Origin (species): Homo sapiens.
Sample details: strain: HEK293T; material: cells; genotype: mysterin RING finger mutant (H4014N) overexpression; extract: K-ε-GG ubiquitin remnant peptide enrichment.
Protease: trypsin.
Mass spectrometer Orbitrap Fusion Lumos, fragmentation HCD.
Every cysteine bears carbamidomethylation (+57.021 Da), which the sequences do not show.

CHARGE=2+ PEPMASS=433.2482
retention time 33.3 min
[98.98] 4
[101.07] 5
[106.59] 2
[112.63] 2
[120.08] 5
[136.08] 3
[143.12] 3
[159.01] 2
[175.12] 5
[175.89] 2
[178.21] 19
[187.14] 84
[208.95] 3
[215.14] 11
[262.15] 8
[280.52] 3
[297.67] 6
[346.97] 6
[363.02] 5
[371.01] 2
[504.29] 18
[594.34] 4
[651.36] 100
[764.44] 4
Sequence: TIGVK[GG]HP 85%; or anything else 15%
Modifications: a diglycine remnant of ubiquitin on K5
Molecular formula: C38H64N12O11
Monoisotopic mass: 864.4818 Da
Precursor mass error: +0.1 ppm
Matched intensity: 69%
Backbone bonds with an ion: 3 of 6
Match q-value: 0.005
Protein: E3 SUMO-protein ligase PIAS4 (PIAS4, Q8N2W9)
Location: 290-296
Observed mass: 864.482 Da
Peptide ends: one end was not made by the enzyme
Order taken from the database: V4-P7
What each peak is: 651.36 is y5; 187.14 is a2; 215.14 is b2; 297.67 is y4++; 594.34 is y4; 764.44 is y6